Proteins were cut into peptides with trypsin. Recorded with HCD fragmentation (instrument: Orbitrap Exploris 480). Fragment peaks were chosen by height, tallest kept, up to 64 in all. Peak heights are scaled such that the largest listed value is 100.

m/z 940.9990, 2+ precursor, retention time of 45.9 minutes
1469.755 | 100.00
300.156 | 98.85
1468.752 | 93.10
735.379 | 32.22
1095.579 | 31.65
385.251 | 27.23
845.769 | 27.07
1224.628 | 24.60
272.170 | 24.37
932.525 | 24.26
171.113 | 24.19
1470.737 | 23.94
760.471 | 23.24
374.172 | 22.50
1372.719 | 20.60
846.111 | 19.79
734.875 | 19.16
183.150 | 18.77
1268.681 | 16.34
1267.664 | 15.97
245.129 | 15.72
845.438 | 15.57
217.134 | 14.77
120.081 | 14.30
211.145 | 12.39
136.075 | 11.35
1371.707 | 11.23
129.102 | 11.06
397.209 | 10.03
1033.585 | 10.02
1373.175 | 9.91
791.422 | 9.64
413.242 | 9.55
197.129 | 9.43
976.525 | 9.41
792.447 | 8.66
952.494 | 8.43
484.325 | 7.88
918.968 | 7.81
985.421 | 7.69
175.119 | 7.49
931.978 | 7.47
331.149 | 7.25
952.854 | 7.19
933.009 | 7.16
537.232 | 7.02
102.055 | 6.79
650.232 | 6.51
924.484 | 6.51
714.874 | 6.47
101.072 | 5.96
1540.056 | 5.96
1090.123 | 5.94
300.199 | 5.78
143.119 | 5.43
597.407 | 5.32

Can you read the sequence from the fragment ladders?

Precursor at m/z 940.9990 and 2+, hence neutral mass 1879.983 Da.

We read the y series from the C-terminus, starting from water plus a proton (19.018):
y1 175.119: +156.101 = R
y2 272.170: +97.051 = P
y3 385.251: +113.081 = L/I
y4 484.325: +99.074 = V
y5 597.407: +113.082 = L/I
y6 760.471: +163.064 = Y
y8 932.525: +172.054 = a mass that would fit D + G
y9 1095.579: +163.054 = Y
y10 1224.628: +129.049 = E
y11 1371.707: +147.079 = F
y12 1468.752: +97.045 = P
Difference between MH+ and the last y ion: 412.24 = a gap of unknown composition

Here is the b series, read from the N-terminus and starting from a proton (1.007):
b2 171.113: +170.106 = a mass that would fit A + V, or G + L/I
b3 300.156: +129.043 = E
b4 413.242: +113.086 = L/I

The steps fix {170.106}ELPFEY{172.054}YLVLPR, where a mass stands for residues that they leave open. Any L could be I.

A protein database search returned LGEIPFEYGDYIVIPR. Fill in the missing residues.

170.106 = LG (calculated 170.106)
172.054 = GD (calculated 172.048)
Calculated mass 1879.972 Da; observed 1879.983 Da.

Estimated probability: 99%
Identified fragments: 175.119 = y1, 272.170 = y2, 385.251 = y3, 484.325 = y4, 597.407 = y5, 760.471 = y6, 932.525 = y8, 1095.579 = y9, 1224.628 = y10, 1371.707 = y11, 1468.752 = y12, 734.875 = y12++, 791.422 = y13++, 171.113 = b2, 300.156 = b3, 413.242 = b4, 143.119 = a2, 931.978 = prec-H2O++, 183.150 = internal IP-CO, 211.145 = internal IP, 217.134 = internal PF-CO, 245.129 = internal PF, 374.172 = internal PFE, 397.209 = internal GEIP, 537.232 = internal PFEY, 102.055 = Imm-E, 120.081 = Imm-F, 136.075 = Imm-Y, 735.379 = y12++ isotope, 1469.755 = y12 isotope